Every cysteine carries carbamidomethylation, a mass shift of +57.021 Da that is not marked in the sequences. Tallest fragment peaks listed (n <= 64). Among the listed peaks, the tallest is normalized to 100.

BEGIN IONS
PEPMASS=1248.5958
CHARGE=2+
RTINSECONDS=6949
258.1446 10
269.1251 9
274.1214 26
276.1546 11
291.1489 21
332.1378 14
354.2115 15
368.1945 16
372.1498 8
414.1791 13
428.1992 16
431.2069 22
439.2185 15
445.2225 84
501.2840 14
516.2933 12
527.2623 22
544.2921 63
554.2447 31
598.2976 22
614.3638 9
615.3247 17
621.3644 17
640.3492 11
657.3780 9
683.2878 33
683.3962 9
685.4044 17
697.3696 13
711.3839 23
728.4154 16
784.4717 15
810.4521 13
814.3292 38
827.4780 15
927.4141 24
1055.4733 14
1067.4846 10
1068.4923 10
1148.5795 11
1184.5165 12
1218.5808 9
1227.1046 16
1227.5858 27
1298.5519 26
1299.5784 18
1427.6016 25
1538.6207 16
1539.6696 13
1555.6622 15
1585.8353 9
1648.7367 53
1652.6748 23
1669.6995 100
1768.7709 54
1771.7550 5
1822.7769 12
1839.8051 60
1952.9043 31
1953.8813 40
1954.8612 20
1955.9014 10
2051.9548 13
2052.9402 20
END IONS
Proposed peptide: ICK[Carbamyl]VLAVNQENEQLMEDYEK
ID confidence: more likely than not
Also possible: [Carbamyl]-ICKVLAVNQENEQLMEDYEK (less likely)
Too few site-determining ions to place the modification firmly.
From protein: Alpha-actinin-1 (ACTN1, P12814)
Protein positions: 262-281
Protein's organism: Homo sapiens
Neutral mass: 2495.177 Da
Fragment matches (top candidate): 276.1546 (y(2)), 439.2185 (y(3)), 554.2447 (y(4)), 683.2878 (y(5)), 814.3292 (y(6)), 927.4141 (y(7)), 1055.4733 (y(8)), 1184.5165 (y(9)), 1298.5519 (y(10)), 1427.6016 (y(11)), 1555.6622 (y(12)), 1669.6995 (y(13)), 1768.7709 (y(14)), 1839.8051 (y(15)), 1952.9043 (y(16)), 2051.9548 (y(17)), 274.1214 (b(2)), 445.2225 (b(3)), 544.2921 (b(4)), 657.3780 (b(5)), 728.4154 (b(6)), 827.4780 (b(7)), 258.1446 (y(2)-H2O), 1538.6207 (y(12)-NH3), 1652.6748 (y(13)-NH3), 1822.7769 (y(15)-NH3), 428.1992 (b(3)-NH3), 527.2623 (b(4)-NH3), 640.3492 (b(5)-NH3), 711.3839 (b(6)-NH3), 810.4521 (b(7)-NH3), 516.2933 (a(4)), 332.1378 (internal CK[Carbamyl]), 372.1498 (internal NQE), 431.2069 (internal CK[Carbamyl]V)

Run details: Taxonomy: Homo sapiens. The sample: strain: LoVo. Digestion enzyme: trypsin. Fragmented using HCD.